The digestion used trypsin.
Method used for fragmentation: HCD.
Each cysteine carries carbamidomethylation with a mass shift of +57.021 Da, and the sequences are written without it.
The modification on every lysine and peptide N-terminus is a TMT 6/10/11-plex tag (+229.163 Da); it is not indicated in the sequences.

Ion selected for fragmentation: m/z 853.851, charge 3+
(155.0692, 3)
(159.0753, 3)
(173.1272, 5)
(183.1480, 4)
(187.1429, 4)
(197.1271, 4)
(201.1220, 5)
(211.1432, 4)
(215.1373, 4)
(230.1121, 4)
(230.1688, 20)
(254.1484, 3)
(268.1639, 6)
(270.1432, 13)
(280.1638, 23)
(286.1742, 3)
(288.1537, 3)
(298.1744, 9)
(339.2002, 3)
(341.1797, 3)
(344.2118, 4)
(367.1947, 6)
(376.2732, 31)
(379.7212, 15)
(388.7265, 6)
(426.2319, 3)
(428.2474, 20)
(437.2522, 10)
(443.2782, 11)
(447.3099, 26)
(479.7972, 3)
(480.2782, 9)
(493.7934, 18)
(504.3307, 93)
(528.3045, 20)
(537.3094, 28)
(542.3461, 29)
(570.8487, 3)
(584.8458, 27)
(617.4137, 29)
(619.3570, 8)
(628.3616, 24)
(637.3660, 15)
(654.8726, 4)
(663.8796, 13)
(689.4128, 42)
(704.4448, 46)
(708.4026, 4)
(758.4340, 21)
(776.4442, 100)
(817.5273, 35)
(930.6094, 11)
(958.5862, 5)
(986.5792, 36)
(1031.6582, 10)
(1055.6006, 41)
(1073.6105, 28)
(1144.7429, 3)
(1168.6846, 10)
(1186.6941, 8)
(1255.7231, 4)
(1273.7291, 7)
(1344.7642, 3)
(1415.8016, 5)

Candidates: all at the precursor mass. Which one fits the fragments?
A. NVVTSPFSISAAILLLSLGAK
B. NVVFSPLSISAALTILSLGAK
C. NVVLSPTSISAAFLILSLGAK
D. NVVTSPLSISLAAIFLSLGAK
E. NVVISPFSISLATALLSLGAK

The peptide is NVVFSPLSISAALTILSLGAK (B). Matched b and y ions stand at 10 for A, 20 for B, 10 for C, 9 for D and 14 for E.

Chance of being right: 0.99
Assignments: 376.2732 is y1; 447.3099 is y2; 504.3307 is y3; 617.4137 is y4; 704.4448 is y5; 817.5273 is y6; 930.6094 is y7; 1031.6582 is y8; 1144.7429 is y9; 344.2118 is b1; 443.2782 is b2; 542.3461 is b3; 689.4128 is b4; 776.4442 is b5; 986.5792 is b7; 1073.6105 is b8; 1186.6941 is b9; 1273.7291 is b10; 1344.7642 is b11; 1415.8016 is b12; 758.4340 is b5-18; 1055.6006 is b8-18; 1168.6846 is b9-18; 1255.7231 is b10-18; 958.5862 is a7; 159.0753 is int SA; 173.1272 is int LS-28; 183.1480 is int PL-28; 187.1429 is int LT-28; 197.1271 is int LT-18; 201.1220 is int LS; 211.1432 is int PL; 215.1373 is int LT; 230.1121 is int SAA; 268.1639 is int ALT-18; 270.1432 is int SIS-18; 280.1638 is int SPL-18; 286.1742 is int ALT; 288.1537 is int SIS; 298.1744 is int SPL; 230.1688 is cleaved tag